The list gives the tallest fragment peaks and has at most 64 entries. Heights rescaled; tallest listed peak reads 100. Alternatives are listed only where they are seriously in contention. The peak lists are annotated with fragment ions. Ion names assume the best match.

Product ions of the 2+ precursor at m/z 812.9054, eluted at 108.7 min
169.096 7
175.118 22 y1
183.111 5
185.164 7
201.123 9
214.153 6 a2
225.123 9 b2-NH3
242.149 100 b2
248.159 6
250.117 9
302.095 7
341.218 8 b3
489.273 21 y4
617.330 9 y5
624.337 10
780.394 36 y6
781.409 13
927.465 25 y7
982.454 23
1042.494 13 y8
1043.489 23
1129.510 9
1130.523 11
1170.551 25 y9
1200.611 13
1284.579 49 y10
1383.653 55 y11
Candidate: IQVNQDFYQSQVR (0.99)
Calculated mass: 1623.8005 Da
Error: -2.6 ppm
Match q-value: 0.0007
Specificity: one end was not made by the enzyme

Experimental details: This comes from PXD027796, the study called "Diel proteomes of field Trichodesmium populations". Field populations of the nitrogen-fixing cyanobacterium Trichodesmium were sampled over a diel cycle in the subtropical Atlantic to follow day-night oscillations of the proteome. Colonies were collected in biological triplicate at several time points, and the study asks how photosynthesis and nitrogen fixation can occur together during the day. The sample: organism: Trichodesmium; material: colonies of mixed morphology; setting: open ocean surface, subtropical Atlantic; extract: SDS protein extract, tryptic digest. Digestion of the proteins employed trypsin. The experiment used Q Exactive HF as its mass spectrometer.